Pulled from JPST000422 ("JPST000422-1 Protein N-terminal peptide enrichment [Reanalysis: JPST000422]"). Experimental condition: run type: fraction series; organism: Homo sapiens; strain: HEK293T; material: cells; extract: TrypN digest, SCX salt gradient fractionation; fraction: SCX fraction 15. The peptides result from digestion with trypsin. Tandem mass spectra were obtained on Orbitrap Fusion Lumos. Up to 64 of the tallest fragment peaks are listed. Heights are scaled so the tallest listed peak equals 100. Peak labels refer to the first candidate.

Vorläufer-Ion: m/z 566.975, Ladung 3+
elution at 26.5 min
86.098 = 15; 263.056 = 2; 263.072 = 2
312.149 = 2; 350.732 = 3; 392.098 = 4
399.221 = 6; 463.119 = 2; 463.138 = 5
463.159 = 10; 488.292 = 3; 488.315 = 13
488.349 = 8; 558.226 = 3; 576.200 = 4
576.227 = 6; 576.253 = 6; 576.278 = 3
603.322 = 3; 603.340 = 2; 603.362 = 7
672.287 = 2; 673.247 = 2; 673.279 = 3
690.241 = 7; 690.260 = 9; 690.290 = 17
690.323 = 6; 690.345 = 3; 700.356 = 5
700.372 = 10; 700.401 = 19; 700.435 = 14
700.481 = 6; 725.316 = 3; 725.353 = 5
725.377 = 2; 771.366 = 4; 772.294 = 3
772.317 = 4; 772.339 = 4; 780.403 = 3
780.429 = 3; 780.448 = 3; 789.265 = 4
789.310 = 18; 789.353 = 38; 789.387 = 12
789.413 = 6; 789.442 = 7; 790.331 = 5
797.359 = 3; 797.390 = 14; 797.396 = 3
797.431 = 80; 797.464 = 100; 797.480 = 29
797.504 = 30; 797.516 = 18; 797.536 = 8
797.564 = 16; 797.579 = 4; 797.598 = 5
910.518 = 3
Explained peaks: 488.315 y4 | 603.340 y5 +D | 700.401 y6 +P | 797.464 y7 +P | 399.221 y7 2+ | 910.518 y8 +L | 263.072 b2 +DM(+15.99) | 392.098 b3 +E | 463.159 b4 +A | 576.227 b5 +L | 690.290 b6 +N | 789.353 b7 +V | 780.429 y7-NH3 | 558.226 b5-H2O | 672.287 b6-H2O | 673.247 b6-NH3 | 725.353 b7-CH4SO | 772.317 b7-NH3 | 86.098 imm. L/I
Ranking:
#1 DM(+15.99)EALNVLPPDVLTR [99%]
Modified residues: oxidation on M2
Cleavages seen: 10 of 14
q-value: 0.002
Observed mass: 1697.903 Da
Order not fixed by the main ion series: D1-M2, V12-R15